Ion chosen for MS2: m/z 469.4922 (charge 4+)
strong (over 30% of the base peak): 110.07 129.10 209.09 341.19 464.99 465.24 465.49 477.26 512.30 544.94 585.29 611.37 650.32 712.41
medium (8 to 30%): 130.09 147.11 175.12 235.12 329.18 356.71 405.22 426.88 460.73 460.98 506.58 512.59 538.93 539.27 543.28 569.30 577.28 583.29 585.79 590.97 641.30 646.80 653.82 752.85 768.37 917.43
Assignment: unidentified
Measured neutral mass: 1873.940 Da

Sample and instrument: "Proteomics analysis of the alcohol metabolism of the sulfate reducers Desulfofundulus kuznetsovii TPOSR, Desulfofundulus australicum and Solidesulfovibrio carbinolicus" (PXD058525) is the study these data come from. Conditions of this sample: material: cells; genotype: wild type; treatment: electron donor: methanol; dose: 20 mM; medium: sulfate basal medium with cobalt and vitamin B12; time: mid-exponential phase. Cleaved with trypsin. For these measurements the instrument was Orbitrap Exploris 480 and fragmentation was done by HCD.